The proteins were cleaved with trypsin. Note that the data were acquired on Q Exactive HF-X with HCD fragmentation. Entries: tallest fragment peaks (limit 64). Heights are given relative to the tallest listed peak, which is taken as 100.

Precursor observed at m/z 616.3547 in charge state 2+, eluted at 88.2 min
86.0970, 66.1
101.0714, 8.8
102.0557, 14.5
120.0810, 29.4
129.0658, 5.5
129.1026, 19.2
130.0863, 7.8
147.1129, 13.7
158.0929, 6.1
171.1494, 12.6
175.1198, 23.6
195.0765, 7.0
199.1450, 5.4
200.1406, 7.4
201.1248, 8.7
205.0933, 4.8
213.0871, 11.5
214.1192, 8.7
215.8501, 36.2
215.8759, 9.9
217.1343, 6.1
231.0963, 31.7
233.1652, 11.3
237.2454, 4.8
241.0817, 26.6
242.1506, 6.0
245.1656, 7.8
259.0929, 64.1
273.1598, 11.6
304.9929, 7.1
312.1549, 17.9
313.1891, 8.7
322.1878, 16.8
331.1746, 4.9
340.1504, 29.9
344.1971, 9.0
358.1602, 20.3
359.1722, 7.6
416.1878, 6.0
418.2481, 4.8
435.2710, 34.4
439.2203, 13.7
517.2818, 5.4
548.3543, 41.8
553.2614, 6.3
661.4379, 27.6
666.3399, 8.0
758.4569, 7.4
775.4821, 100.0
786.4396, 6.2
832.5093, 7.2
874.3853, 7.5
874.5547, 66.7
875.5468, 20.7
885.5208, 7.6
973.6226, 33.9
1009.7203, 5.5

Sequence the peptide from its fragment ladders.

Since the precursor at m/z 616.3547 has charge 2+, its neutral mass is 1230.695 Da.

y ladder as read from the C-terminus, with water plus a proton (19.018) as the base:
y1 175.1198: +156.1020 = R
y2 322.1878: +147.0680 = F
y3 435.2710: +113.0832 = L/I
y4 548.3543: +113.0833 = L/I
y5 661.4379: +113.0836 = L/I
y6 775.4821: +114.0442 = N
y7 874.5547: +99.0726 = V
y8 973.6226: +99.0679 = V
Subtract the last y ion from the whole peptide (MH+): 258.08 = possibly E + E

We read the b series from the N-terminus, starting from a proton (1.007):
b2 259.0929: +258.0856 = possibly E + E
b3 358.1602: +99.0673 = V

What the steps support is [gap 258.0856]VVNLLLFR; they leave the rest open. L is written for L/I.

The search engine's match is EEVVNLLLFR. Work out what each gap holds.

Gap 258.0856 -> EE (258.085)
Whole peptide: calculated 1230.697 Da, measured 1230.695.

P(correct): 99%
Annotation: y6 = 775.4821 | y7 = 874.5547 | immonium L/I = 86.0970 | b2 = 259.0929 | y4 = 548.3543 | y3 = 435.2710 | y8 = 973.6226 | a2 = 231.0963 | b3-H2O = 340.1504 | immonium F = 120.0810 | y5 = 661.4379 | b2-H2O = 241.0817 | y1 = 175.1198 | b3 = 358.1602 | y2 = 322.1878 | a1 = 102.0557 | b4-H2O = 439.2203 | int(VV-CO) = 171.1494 | int(VN) = 214.1192 | int(VVN) = 313.1891 | b6-H2O = 666.3399 | y6-NH3 = 758.4569 | b5-H2O = 553.2614 | y1-NH3 = 158.0929 | int(VV) = 199.1450 | y3-NH3 = 418.2481